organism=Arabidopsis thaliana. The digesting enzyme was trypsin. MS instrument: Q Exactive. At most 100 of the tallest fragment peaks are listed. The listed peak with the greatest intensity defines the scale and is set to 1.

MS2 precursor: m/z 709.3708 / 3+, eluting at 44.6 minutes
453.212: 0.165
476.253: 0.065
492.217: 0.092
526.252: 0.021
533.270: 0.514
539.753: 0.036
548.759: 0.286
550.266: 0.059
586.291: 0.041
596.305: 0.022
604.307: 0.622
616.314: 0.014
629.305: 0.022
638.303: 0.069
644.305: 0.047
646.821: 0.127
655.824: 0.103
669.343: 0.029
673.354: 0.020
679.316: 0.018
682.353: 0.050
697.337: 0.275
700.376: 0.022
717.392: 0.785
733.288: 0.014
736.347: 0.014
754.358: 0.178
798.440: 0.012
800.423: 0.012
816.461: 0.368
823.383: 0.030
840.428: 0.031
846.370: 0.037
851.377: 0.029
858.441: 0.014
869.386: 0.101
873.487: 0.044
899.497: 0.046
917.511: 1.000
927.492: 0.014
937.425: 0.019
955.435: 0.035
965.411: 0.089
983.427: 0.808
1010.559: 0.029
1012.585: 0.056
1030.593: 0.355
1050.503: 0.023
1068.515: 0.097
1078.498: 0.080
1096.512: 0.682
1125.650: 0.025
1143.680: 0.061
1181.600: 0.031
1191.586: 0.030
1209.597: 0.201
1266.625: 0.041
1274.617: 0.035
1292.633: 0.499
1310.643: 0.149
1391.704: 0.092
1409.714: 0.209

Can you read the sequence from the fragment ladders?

The precursor ion (m/z 709.3708, charge 3+) has a neutral mass of 2125.091 Da.

Stepping through the y ions from the C-terminus, beginning from water plus a proton (19.018):
y? 476.253: +457.235 = an open gap
y? 533.270: +57.017 = G
y? 604.307: +71.037 = A
y? 717.392: +113.085 = L/I
y? 816.461: +99.069 = V
y? 917.511: +101.050 = T
y? 1030.593: +113.082 = L/I
y? 1143.680: +113.087 = L/I
Last y ion to MH+: 982.42 = an open gap

In the b series, reading runs from the N-terminus and begins at a proton (1.007):
b? 453.212: +452.205 = an open gap
b? 550.266: +97.054 = P
b? 697.337: +147.071 = F
b? 754.358: +57.021 = G
b? 869.386: +115.028 = possibly D
b? 983.427: +114.041 = N
b? 1096.512: +113.085 = L/I
b? 1209.597: +113.085 = L/I
b? 1310.643: +101.046 = T
b? 1409.714: +99.071 = V

Partial sequence: <452.205>PFG<115.028>NLLTVLAG<457.235>. I and L are not distinguished.

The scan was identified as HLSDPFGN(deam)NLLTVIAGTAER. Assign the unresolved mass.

HLSD weighs 452.202, for the gap of 452.205.
N(deam) weighs 115.027, for the gap of 115.028.
TAER weighs 457.228, for the gap of 457.235.
Its calculated mass is 2125.080 Da, and the precursor gives 2125.091.

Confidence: 0.90
Competing matches: HLSDPFGNN(deam)LLTVIAGTAER (0.10)
Peak annotations under the best match:
917.511: y9
983.427: b9
717.392: y7
1096.512: b10
604.307: y6
533.270: y5
1292.633: b12-H2O
816.461: y8
1030.593: y10
548.759: b10^2
697.337: b6
1409.714: b13
1209.597: b11
754.358: b7
453.212: b4
1310.643: b12
646.821: b12-H2O^2
655.824: b12^2
869.386: b8
1068.515: a10
492.217: b9^2
1391.704: b13-H2O
965.411: b9-H2O
1078.498: b10-H2O
476.253: y4
1143.680: y11
550.266: b5
1012.585: y10-H2O
644.305: internal-PFGN(deam)NL
899.497: y9-H2O
586.291: y6-H2O
539.753: b10-H2O^2
955.435: a9
1181.600: a11
1191.586: b11-H2O
669.343: a6
851.377: b8-H2O
679.316: b6-H2O
736.347: b7-H2O